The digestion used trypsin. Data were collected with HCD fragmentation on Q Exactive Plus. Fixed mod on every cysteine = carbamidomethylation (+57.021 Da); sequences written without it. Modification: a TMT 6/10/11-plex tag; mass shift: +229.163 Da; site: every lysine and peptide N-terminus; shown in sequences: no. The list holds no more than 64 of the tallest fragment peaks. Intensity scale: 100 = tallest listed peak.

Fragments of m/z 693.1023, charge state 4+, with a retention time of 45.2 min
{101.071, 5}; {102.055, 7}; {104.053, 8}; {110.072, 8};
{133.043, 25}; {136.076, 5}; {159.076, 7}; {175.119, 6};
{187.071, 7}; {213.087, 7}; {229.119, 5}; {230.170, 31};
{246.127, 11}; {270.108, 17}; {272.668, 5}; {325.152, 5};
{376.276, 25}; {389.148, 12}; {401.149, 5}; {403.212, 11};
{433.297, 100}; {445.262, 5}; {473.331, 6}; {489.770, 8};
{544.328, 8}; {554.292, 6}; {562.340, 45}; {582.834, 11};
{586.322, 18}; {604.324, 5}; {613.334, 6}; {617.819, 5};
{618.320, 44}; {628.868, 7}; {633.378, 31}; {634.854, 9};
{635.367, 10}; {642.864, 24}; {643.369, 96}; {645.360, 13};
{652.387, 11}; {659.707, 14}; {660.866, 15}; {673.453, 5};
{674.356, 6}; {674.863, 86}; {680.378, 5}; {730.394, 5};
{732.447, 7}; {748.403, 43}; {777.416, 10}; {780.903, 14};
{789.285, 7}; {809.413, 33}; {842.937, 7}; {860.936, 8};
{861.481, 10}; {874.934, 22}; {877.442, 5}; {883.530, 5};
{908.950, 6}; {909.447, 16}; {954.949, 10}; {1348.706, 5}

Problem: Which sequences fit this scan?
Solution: {"M(+15.99)EKDEQIPDGMCIDAEGK": 0.99}

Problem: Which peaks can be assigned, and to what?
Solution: 101.07: immonium Q; 102.06: immonium E; 104.05: immonium M; 133.04: immonium C(cam); 159.08: internal DA-CO; 187.07: internal DA; 213.09: internal PD; 229.12: internal ID; 230.17: intact tag; 270.11: internal PDG; 272.67: y3-H2O++; 376.28: y1; 389.15: internal CID; 401.15: internal PDGM; 433.30: y2; 489.77: b4++; 544.33: y3-H2O; 554.29: b5++; 562.34: y3; 618.32: b6++; 633.38: y4; 674.86: b7++; 730.39: y5-H2O; 748.40: y5; 780.90: b9++; 809.41: b10++; 861.48: y6; 874.93: b11++; 954.95: b12++

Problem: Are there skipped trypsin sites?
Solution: 1; cleavage was missed after K3.

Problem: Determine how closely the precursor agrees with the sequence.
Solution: By calculation the m/z is 693.0983, which means an error of +5.8 ppm.

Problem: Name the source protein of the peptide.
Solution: Regucalcin (Rgn, Q64374), residues 196 to 213.

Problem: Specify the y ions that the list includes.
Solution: y1, y2, y3, y4, y5 and y6.